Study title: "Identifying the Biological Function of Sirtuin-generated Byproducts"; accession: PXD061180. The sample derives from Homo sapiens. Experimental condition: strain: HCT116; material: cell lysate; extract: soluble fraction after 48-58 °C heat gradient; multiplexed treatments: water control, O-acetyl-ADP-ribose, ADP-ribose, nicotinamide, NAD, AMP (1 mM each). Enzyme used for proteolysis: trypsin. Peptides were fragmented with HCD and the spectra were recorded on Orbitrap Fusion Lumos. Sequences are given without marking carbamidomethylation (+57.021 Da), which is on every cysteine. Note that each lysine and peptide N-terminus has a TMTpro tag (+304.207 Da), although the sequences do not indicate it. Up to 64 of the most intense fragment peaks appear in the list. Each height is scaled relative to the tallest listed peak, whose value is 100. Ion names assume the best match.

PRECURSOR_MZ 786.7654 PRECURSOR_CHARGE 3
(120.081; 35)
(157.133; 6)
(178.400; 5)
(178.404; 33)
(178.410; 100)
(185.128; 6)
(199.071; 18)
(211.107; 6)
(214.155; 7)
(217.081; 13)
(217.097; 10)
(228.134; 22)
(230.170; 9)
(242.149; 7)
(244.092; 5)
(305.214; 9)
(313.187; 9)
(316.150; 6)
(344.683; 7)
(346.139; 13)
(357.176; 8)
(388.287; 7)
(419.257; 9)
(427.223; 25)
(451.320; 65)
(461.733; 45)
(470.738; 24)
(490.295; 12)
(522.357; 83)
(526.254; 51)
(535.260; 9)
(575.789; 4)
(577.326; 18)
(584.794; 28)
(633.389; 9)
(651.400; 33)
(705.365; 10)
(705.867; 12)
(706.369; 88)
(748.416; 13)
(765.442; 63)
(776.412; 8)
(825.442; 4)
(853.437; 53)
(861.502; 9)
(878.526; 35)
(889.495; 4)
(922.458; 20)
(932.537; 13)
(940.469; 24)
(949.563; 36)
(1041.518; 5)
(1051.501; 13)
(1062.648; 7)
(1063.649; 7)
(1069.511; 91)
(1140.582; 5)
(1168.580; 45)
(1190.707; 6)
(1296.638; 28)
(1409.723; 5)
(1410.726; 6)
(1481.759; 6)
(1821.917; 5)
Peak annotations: immonium F (120.08), int IA-CO (157.13), int IA (185.13), int SE-H2O (199.07), int QI-CO (214.16), int SE (217.08), int VQ (228.13), int QI (242.15), int NE (244.09), intact tag (305.21), int QIA (313.19), int SEV (316.15), int EVQ (357.18), b1 (419.26), y1 (451.32), b2 (490.30), y2 (522.36), b3 (577.33), y3-H2O (633.39), y3 (651.40), b4 (706.37), y4-NH3 (748.42), y4 (765.44), a5 (825.44), b5 (853.44), y5-NH3 (861.50), y5 (878.53), b6-H2O (922.46), y6-NH3 (932.54), b6 (940.47), y6 (949.56), a7 (1041.52), b7-H2O (1051.50), y7 (1062.65), y7 M+1 (1063.65), b7 (1069.51), a8 (1140.58), b8 (1168.58), y8 (1190.71), b9 (1296.64), b10 (1409.72), b10 M+1 (1410.73)
Ranking:
#1 NASEFSEVQIALNEAK (confidence 99%)
Calculated monoisotopic mass: 2357.2724 Da
Error: +0.8 ppm
Share of listed intensity explained: 70%
Bond coverage: 15 of 15
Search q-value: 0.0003
From protein: Transport and Golgi organization protein 1 homolog (MIA3, Q5JRA6)
Location: 1321-1336
Organism: Homo sapiens
Residues whose order the peaks leave open: none